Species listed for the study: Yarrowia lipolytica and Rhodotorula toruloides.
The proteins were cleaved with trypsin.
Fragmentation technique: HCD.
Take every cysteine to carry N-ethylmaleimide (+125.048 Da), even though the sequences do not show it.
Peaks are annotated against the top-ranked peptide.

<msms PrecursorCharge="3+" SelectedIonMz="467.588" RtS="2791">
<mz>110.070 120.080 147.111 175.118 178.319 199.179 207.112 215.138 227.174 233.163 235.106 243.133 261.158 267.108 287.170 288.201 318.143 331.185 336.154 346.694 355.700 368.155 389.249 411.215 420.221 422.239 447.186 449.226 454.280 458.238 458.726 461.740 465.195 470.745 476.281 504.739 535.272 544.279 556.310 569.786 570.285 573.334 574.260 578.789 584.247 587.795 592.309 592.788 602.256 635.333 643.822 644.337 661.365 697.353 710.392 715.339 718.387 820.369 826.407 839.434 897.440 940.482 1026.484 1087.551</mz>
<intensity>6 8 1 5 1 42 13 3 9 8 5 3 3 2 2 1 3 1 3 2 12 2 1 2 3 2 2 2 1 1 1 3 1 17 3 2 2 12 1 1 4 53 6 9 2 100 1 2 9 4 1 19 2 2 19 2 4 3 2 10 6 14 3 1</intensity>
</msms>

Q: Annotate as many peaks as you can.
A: 175.118 [y1 +R], 288.201 [y2 +I], 389.249 [y3 +T], 476.281 [y4 +S], 573.334 [y5 +P], 287.170 [y5^2], 710.392 [y6 +H], 355.700 [y6^2], 839.434 [y7 +E], 420.221 [y7^2], 940.482 [y8 +T], 470.745 [y8^2], 1087.551 [y9 +F], 544.279 [y9^2], 587.795 [y10^2 +S], 644.337 [y11^2 +I], 227.174 [b2 +II], 556.310 [y5-NH3], 346.694 [y6-H2O^2], 411.215 [y7-H2O^2], 461.740 [y8-H2O^2], 535.272 [y9-H2O^2], 578.789 [y10-H2O^2], 635.333 [y11-H2O^2], 199.179 [a2], 207.112 [SF-CO internal], 215.138 [TI internal], 235.106 [SF internal], 267.108 [EH internal], 318.143 [SFT-H2O internal], 336.154 [SFT internal], 368.155 [TEH internal], 465.195 [SFTE internal], 110.070 [imm. H], 120.080 [imm. F]

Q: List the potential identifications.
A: IISFTEHPSTIR
Estimated probability: 99%